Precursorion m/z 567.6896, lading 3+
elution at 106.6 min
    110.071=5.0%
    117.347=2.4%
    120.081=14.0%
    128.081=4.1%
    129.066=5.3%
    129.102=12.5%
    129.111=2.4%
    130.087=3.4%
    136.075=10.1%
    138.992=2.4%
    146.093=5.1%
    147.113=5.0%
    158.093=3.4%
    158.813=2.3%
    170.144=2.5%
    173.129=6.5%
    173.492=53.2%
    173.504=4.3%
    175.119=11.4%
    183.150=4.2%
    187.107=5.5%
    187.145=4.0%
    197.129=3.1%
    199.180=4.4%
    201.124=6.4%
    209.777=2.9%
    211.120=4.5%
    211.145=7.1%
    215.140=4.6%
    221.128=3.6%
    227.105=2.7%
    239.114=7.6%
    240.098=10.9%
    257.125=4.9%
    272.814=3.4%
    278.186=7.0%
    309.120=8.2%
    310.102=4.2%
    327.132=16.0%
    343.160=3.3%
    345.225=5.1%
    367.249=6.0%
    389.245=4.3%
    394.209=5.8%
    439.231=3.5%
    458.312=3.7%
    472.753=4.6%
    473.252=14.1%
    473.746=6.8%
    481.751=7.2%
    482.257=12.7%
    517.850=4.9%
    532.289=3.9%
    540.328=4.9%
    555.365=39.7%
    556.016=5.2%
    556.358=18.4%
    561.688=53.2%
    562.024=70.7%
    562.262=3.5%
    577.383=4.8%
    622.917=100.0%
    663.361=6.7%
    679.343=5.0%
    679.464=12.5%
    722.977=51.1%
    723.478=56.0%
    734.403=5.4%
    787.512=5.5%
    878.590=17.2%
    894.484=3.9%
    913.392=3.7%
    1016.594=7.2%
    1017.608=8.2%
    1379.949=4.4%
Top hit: QQSLPLRPIIPLVAR
Estimated probability: 99%
Modified residues: none; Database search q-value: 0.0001; Source protein: TBC1 domain family member 22B (TBC1D22B, Q9NU19); Neutral mass: 1700.047 Da; Stretches of unproven order: P5-L6, P8-I10, V13-A14
Fragment assignments: 175.119 y1; 345.225 y3; 458.312 y4; 555.365 y5; 278.186 y5++; 878.590 y8; 517.850 y9++; 622.917 y11++; 679.464 y12++; 722.977 y13++; 257.125 b2; 158.093 y1-NH3; 239.114 b2-H2O; 240.098 b2-NH3; 327.132 b3-NH3; 439.231 b4-H2O; 1016.594 b9-NH3; 561.688 precursor-H2O+++; 562.024 precursor-NH3+++; 173.129 int(SL-CO); 183.150 int(LP-CO); 201.124 int(SL); 211.145 int(LP); 367.249 int(PLR); 577.383 int(PLRPI); 723.478 y13++ iso1

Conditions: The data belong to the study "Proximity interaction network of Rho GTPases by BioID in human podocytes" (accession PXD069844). Taxonomy: Homo sapiens. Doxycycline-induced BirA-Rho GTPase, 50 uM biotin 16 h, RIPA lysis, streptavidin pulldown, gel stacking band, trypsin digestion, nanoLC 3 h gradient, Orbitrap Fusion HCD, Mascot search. Sample details: material: immortalized podocytes, streptavidin pulldown; treatment: BioID bait Cdc42; genotype: wild type. The protease used was trypsin. Which instrument? Orbitrap Fusion.